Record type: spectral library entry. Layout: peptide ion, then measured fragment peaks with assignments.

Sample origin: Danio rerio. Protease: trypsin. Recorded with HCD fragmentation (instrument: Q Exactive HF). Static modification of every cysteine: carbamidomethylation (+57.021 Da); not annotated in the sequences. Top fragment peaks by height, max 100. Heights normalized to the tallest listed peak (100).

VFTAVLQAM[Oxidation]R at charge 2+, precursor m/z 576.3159
110.072 15
120.081 53 Imm-F
129.103 21
130.087 9
136.076 12
141.103 8
143.118 5
144.081 6
146.060 49
147.113 15
155.118 7
157.135 5
159.077 4
159.092 9
163.072 12
169.098 7
171.077 6
171.091 5
171.114 5
171.150 4
173.092 15
173.128 4
175.120 23 y1
185.127 4
185.166 4
189.088 6
197.129 4
199.181 11
200.138 8
201.087 13
201.123 5
213.578 19
215.084 6
219.150 37 a2
228.135 6
232.112 6
233.165 6
234.146 5
240.135 5
243.134 4
247.145 24 b2
249.123 4
258.145 6
260.110 4
264.120 7
272.162 6 int TAV
276.164 6
277.158 4
301.434 4
330.183 8 b3-H2O
344.127 10
348.154 8
348.196 5 b3
389.250 4
393.188 4 y3
401.216 9 b4-H2O
413.150 11
419.232 5 b4
426.237 3
429.534 4
446.277 4
457.254 5 y4-CH4SO
501.279 100
507.776 4
517.777 7 y9-H2O^2
521.251 12 y4
546.273 3
559.289 3
570.342 15 y5-CH4SO
579.245 5
579.334 5
581.767 4
628.341 10
634.338 30 y5
646.334 18
648.317 4
669.413 7
689.374 10
692.341 22
733.400 17 y6
740.439 10 y7-CH4SO
741.430 8 b7-H2O
765.411 4
776.400 11
792.399 5
794.380 6
804.443 14 y7
805.428 11
822.447 12
841.489 23 y8-CH4SO
873.468 5
877.455 10
888.490 5
893.443 6
905.488 34 y8
923.428 4
952.492 4
981.490 4
1086.345 4
1097.474 4
Match confidence: high

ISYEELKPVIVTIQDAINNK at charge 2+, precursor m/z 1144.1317
110.072 6
120.081 12
127.121 4
127.177 4
129.103 24 y1-H2O
136.076 13 Imm-Y
138.056 4
147.114 6 y1
158.307 5
158.320 4
158.418 3
159.092 4
175.120 10
184.074 6
197.129 4 int PV
201.124 5 b2
215.140 3 int TI
228.136 3 int IN
229.120 3
242.188 7 int LK
243.135 8 int EL
259.094 5 int EE
261.157 10 y2
293.115 4 int YE
301.435 5
310.215 3 int PVI
341.148 3
346.179 4 b3-H2O
358.175 6 y3-NH3
372.179 8 int EEL
375.200 17 y3
380.150 3 int SYE
400.232 6
422.159 12 int YEE
488.283 7 y4
491.182 7
493.235 5 b4
509.189 14 int SYEE
511.257 4
535.243 4 int YEEL
559.322 18 y5
577.254 3
594.285 8
604.258 19 b5-H2O
622.273 42 b5
674.354 9 y6
683.462 3
690.339 5
707.367 10 a6
717.351 10 b6-H2O
735.357 22 b6
776.966 4 y14^2
785.389 5 y7-NH3
802.405 12 y7
863.455 10 b7
865.487 4
866.503 4
903.427 3
915.495 5 y8
925.468 3
937.544 7
987.500 3
1016.548 13 y9
1044.581 4
1050.624 5
1059.569 7 b9
1060.586 4
1062.539 4
1112.540 3
1113.928 10
1114.242 6
1114.602 4
1115.613 15 y10
1116.599 7
1119.579 4
1127.607 5
1129.564 3
1135.144 5 prec-H2O^2
1135.617 8 prec-NH3^2
1136.112 14 prec-NH3^2+i
1136.639 3
1172.655 7 b10
1173.632 4
1228.703 9 y11
1229.690 5
1271.718 8 b11
1272.750 5
1280.645 4
1373.751 3
1407.792 9 y13-NH3
1408.758 5
1424.815 100 y13
1426.209 5
1481.687 3
1552.938 13
1553.914 12
1554.939 5
1728.956 5 b15
1913.079 5 b17
1914.065 6
Match confidence: high

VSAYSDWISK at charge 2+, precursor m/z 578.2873
110.072 51
120.081 58
122.370 10
129.103 64 y1-H2O
130.065 34
130.087 18 y1-NH3
131.082 13
136.076 70 Imm-Y
141.102 13
146.060 31
147.113 40 y1
157.134 37
158.061 54
159.077 14
159.091 15 Imm-W
159.113 50 a2
169.097 48 b2-H2O
170.060 31
173.071 16
173.128 18
175.086 25
175.119 21
181.097 10
185.072 12
185.090 10
185.165 74
187.108 40 b2
187.144 15
195.112 12
197.130 12
199.071 12
199.109 12
200.139 24
201.123 20
207.114 13
212.780 100
213.159 53
219.076 11
228.135 27
233.126 11
234.145 29 y2
235.108 11
240.134 42 b3-H2O
242.152 15
244.165 19
258.146 12 b3
260.197 14
270.229 9
274.120 11
285.161 12
298.141 9
301.435 16
347.228 13 y3
433.219 13
449.719 11 y7^2
456.215 10
504.275 11
533.306 26 y4
545.267 26
568.778 12
569.294 10 prec-H2O^2
609.261 17
648.331 18 y5
705.309 11
706.292 11
718.378 14
735.369 54 y6
758.467 11
779.394 19
839.392 15
843.391 15
878.459 12
880.420 13 y7-H2O
898.422 37 y7
942.445 23
968.439 14
969.460 61 y8
1055.476 25
1056.493 52 y9
1067.158 11
Match confidence: high

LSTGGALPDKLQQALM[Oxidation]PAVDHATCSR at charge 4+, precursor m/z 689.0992
129.103 7
155.118 11
159.077 6 int TG
161.093 4
169.098 4 int PA
171.077 5
173.129 28 a2
180.102 6
183.113 8 b2-H2O
186.088 9 int GGA
198.088 8 int TGG-H2O
201.124 25 b2
216.098 14 int TGG
228.098 4
259.141 5
269.125 11
271.177 9
284.161 18 b3-H2O
287.136 20 int TGGA
299.172 8 int GGAL
323.171 4
338.146 9
339.129 4
341.183 22 b4-H2O
356.156 8
366.168 13 y6^2
372.226 7
374.167 4
382.210 10
383.194 6 int PAVD
400.220 13
423.237 5
423.682 7 y7^2
451.231 12
454.267 12 int LPDK
459.257 5 a6
469.242 9 b6-H2O
473.213 5 y8^2
487.253 8 b6
523.229 12 y4
555.310 4
557.260 64 y10^2
564.318 5
582.324 15 b7-H2O
590.820 5
594.268 16 y5
598.778 12 y11-CH4SO^2
599.270 5
618.819 6
630.778 19 y11^2
634.569 10
634.818 17
647.987 5
648.327 6
655.322 4 y12-CH4SO^2
686.335 4 y18^3
687.319 11 y12^2
690.840 6 y13-CH4SO^2
691.353 5
697.354 28
710.384 11 int PDKLQQ
712.687 5
713.015 14
718.689 86 y19^3
722.839 14 y13^2
731.327 27 y6
735.052 9
750.711 4
756.382 26 y20^3
764.401 4
777.731 6
778.362 12 y14-NH3^2
780.061 7 y21^3
781.422 16
786.866 8 y14^2
796.742 11
799.070 12 y22^3
818.076 18 y23^3
819.058 6
830.430 7
841.904 4
842.389 10 y15-NH3^2
846.354 29 y7
850.899 8 y15^2
851.755 9 y24^3
859.449 5
859.773 5
875.444 5 y16-CH4SO^2
880.780 6
894.509 12
907.439 6 y16^2
945.422 19 y8
977.539 6
1016.456 7 y9
1041.542 17
1045.529 11 y19-CH4SO^2
1077.527 23 y19^2
1113.513 100 y10
1196.549 7 y11-CH4SO
1260.549 11 y11
Match confidence: high